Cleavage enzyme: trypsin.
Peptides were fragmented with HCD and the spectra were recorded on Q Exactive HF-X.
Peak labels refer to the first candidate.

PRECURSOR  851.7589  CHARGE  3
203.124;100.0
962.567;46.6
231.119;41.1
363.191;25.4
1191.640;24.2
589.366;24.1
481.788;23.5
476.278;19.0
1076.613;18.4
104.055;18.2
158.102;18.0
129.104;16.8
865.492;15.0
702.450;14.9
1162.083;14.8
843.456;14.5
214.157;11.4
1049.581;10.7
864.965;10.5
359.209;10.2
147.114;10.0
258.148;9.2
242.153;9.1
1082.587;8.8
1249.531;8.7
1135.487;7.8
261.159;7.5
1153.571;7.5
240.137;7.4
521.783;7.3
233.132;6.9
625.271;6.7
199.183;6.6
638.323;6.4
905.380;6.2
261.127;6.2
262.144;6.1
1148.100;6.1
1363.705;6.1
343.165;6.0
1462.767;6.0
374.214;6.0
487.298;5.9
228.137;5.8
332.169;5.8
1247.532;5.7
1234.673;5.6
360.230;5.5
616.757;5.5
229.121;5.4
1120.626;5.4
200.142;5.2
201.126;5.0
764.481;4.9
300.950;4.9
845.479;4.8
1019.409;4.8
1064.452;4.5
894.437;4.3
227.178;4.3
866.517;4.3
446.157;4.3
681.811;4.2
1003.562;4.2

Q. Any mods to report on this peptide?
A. No, nothing to report.

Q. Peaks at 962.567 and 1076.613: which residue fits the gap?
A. Difference 114.046, in line with asparagine (N) (residue mass 114.043).

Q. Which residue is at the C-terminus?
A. Lysine, symbol K.

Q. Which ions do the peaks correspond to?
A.
- 147.11: y1 +K
- 262.14: y2 +D
- 363.19: y3 +T
- 476.28: y4 +I
- 589.37: y5 +L
- 702.45: y6 +I
- 962.57: y8 +PY
- 481.79: y8++
- 1076.61: y9 +N
- 1191.64: y10 +D
- 1162.08: y20++
- 231.12: b2 +MV
- 332.17: b3 +T
- 1064.45: b9
- 1135.49: b10 +A
- 1249.53: b11 +N
- 625.27: b11++
- 681.81: b12++ +L
- 129.10: y1-H2O
- 1153.57: y20-NH3++
- 616.76: b11-NH3++
- 203.12: a2
- 199.18: internal-IL-CO
- 200.14: internal-NL-CO
- 201.13: internal-VT
- 227.18: internal-IL
- 228.14: internal-NL
- 229.12: internal-LD
- 233.13: internal-PY-CO
- 261.13: internal-PY
- 343.17: internal-NLD
- 374.21: internal-PYI
- 446.16: internal-TDND
- 487.30: internal-PYIL
- 104.06: imm. M

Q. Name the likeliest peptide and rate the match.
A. {"MVTDNDKMEANLDNPYILITDK": 0.99}

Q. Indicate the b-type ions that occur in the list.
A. b2, b3, b9, b10, b11 and b12.

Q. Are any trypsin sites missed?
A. Number missed: 1, directly after K7.

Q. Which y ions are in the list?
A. y1, y2, y3, y4, y5, y6, y8, y9, y10 and y20.

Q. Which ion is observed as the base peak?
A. m/z: 203.124 | Ion: a2 | Description: the first 2 residues (MV), charge 1+, minus CO